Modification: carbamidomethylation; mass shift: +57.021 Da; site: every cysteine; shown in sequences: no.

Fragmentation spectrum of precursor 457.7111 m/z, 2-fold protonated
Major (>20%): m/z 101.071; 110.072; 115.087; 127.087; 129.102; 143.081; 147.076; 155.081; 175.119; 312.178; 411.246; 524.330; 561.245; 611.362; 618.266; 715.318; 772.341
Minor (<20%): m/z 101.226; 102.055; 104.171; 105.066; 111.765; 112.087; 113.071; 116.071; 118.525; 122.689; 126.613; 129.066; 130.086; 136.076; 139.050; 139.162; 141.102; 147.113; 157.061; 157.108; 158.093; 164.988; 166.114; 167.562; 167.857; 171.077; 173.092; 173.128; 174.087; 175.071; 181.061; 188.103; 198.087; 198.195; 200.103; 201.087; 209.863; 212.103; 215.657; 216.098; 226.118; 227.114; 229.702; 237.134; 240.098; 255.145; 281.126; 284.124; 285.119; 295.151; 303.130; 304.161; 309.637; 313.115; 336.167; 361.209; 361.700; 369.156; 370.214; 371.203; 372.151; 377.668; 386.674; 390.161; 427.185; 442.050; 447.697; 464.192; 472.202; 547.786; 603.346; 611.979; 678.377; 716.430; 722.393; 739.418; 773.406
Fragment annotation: 175.119 = y1, 304.161 = y2, 464.192 = y3, 561.245 = y4, 281.126 = y4 2+, 618.266 = y5, 309.637 = y5 2+, 715.318 = y6, 772.341 = y7, 386.674 = y7 2+, 143.081 = b2, 200.103 = b3, 157.108 = y1-H2O, 158.093 = y1-NH3, 377.668 = y7-H2O 2+, 336.167 = b5-H2O, 115.087 = a2, 212.103 = internal-GPG, 226.118 = internal-AGP, 102.055 = E immonium, 112.087 = R-NH3 immonium
Candidate peptides: {"AAGPGPCER": "almost certain"}
PTMs: only the fixed ones
Monoisotopic mass: 913.4076 Da
Precursor error: +0.1 ppm
Intensity explained: 42%
Bonds covered: 7 of 8
Organism: Mus musculus
Stretches of unproven order: none

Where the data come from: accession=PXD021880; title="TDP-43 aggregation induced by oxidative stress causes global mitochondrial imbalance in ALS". Material from Mus musculus was analysed. enzyme=trypsin. Instrument for these spectra: Q Exactive HF. Charge deconvolution was applied to those fragments whose charge was readable.